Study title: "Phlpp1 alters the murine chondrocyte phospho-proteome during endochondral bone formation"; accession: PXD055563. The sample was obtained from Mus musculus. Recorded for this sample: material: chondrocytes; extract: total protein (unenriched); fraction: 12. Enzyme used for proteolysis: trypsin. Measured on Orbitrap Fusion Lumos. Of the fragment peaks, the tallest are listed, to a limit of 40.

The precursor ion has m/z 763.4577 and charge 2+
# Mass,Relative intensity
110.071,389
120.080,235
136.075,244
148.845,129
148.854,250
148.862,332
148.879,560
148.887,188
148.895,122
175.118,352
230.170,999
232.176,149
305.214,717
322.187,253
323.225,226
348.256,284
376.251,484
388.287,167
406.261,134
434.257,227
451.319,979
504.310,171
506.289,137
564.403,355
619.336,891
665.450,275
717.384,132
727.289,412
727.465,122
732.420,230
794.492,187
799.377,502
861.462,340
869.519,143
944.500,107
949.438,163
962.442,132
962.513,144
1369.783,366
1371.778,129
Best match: [TMTpro]-AQDIETLK[TMTpro] (firm, 99%)
Elemental formula: C55[13C]14H118N12[15N]4O21
Calculated monoisotopic mass: 1524.9009 Da
Precursor error: -0.0 ppm
Share of listed intensity explained: 42%
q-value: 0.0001
Order not fixed by the main ion series: none
Fragment assignments:
y1: 451.319
b3: 619.336
tag ion: 305.214
b1: 376.251
y2: 564.403
b5: 861.462
a1: 348.256
y3: 665.450
b4: 732.420
y4: 794.492
b2: 504.310
b6: 962.513
b6-H2O: 944.500